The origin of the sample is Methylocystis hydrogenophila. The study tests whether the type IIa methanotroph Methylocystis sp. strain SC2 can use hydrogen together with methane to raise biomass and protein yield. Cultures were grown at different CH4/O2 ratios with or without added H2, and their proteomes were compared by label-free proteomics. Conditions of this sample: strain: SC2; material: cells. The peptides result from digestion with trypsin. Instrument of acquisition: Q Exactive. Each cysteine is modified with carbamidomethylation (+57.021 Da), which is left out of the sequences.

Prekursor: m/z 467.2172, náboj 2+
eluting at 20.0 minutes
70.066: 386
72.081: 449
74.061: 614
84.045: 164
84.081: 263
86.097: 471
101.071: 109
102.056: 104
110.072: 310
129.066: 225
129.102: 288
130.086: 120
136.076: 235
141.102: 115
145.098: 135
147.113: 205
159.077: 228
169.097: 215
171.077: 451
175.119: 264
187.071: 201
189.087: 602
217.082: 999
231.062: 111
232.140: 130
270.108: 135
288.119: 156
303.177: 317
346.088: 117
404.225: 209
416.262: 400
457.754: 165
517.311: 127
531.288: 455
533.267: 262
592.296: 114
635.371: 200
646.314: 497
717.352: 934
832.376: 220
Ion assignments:
y1 +R: 175.119
y4 +AAS: 404.225
y5 +L: 517.311
b2 +DD: 231.062
b3 +D: 346.088
imm L/I: 86.097
Best candidate: DDDALAASR (highly likely, 90%)
Monoisotopic mass: 932.4199 Da | Matched intensity: 11% | Cleavages seen: 5 of 8 | Precursor neutral mass: 932.420 Da